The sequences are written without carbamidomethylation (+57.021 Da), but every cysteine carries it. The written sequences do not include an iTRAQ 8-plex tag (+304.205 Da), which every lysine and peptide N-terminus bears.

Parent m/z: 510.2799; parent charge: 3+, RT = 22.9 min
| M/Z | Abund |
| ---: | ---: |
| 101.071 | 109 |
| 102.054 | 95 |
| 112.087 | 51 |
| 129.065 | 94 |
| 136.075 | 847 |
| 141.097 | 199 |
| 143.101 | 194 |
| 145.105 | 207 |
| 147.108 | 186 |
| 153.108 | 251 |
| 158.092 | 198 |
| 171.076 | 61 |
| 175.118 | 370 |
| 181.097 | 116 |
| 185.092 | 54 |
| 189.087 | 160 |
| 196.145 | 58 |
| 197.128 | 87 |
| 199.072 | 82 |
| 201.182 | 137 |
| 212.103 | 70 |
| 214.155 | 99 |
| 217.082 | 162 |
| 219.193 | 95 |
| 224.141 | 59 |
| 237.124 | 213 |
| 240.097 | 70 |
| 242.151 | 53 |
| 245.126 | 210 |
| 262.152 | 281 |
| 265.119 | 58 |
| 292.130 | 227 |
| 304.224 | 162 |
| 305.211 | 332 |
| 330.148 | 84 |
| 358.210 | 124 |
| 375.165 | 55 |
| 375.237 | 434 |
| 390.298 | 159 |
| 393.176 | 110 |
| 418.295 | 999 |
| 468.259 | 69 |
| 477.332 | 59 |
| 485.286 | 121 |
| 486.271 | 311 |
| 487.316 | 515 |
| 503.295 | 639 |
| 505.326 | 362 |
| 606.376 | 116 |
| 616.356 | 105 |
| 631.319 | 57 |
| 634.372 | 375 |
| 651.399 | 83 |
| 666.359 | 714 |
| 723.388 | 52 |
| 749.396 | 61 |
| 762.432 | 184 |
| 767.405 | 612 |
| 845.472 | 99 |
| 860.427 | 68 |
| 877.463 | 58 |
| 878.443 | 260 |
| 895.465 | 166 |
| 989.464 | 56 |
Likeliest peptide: ISEQTYQLSR 99%
Mods: only the fixed ones
Chemical formula: C59[13C]7H109N18[15N]O22
Monoisotopic mass: 1527.8200 Da
Precursor mass error: -1.4 ppm
Intensity explained: 79%
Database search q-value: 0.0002
Precursor neutral mass: 1527.818 Da
Fragment ions:
175.118,y(1)
262.152,y(2)
375.237,y(3)
503.295,y(4)
666.359,y(5)
767.405,y(6)
895.465,y(7)
418.295,b(1)
505.326,b(2)
634.372,b(3)
762.432,b(4)
158.092,y(1)-NH3
245.126,y(2)-NH3
358.210,y(3)-NH3
485.286,y(4)-H2O
486.271,y(4)-NH3
749.396,y(6)-H2O
878.443,y(7)-NH3
487.316,b(2)-H2O
616.356,b(3)-H2O
845.472,b(5)-H2O
390.298,a(1)
477.332,a(2)
606.376,a(3)
189.087,internal SE-CO
199.072,internal SE-H2O
214.155,internal QL-CO
217.082,internal SE
237.124,internal TY-CO
242.151,internal QL
265.119,internal TY
292.130,internal YQ
375.165,internal QTY-H2O
393.176,internal QTY
101.071,imm(Q)
102.054,imm(E)
112.087,imm(R-NH3)
136.075,imm(Y)
305.211,tag ion

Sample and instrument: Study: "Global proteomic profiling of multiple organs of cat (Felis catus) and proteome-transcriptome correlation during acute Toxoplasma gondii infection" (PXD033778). The sample comes from Felis catus. The sample: time: 7 days post-infection. The sample was digested using trypsin. Note that the instrument was TripleTOF 5600.